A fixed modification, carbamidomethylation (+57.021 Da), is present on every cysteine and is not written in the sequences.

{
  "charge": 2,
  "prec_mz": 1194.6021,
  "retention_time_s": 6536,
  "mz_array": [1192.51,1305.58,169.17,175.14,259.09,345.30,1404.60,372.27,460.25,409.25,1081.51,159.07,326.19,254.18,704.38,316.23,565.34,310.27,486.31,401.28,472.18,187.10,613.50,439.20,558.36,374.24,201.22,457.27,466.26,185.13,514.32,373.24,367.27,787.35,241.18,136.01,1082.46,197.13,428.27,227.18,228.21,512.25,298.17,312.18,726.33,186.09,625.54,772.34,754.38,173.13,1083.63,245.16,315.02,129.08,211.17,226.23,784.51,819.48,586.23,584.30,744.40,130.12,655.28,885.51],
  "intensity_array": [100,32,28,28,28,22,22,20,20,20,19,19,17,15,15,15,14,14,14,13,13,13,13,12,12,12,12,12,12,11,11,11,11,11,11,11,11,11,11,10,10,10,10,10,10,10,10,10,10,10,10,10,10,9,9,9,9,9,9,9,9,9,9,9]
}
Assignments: 175.14: y1, 345.30: y3, 460.25: y4, 704.38: y6, 819.48: y7, 1192.51: y10, 1305.58: y11, 1404.60: y12, 259.09: b2, 372.27: b3, 772.34: b7, 885.51: b8, 655.28: b6-H2O, 754.38: b7-H2O, 744.40: a7
Matches:
  EEIFGPVLVVIPFEDEDDAVR: 99%
PTMs: none
Formula: C109H166N24O36
Precursor error: -0.0 ppm
Intensity explained: 37%
Bonds covered: 12 of 20
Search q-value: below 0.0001
Neutral mass: 2387.190 Da

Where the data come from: Organism of origin: Mycolicibacterium smegmatis. Recorded for this sample: material: whole cells; medium: Middlebrook 7H9; time: mid-exponential phase (OD600 0.8); genotype: wild type. Protein digestion was performed with trypsin. Instrument used: Orbitrap Fusion. The fragment scans are low resolution (about ±0.5 m/z).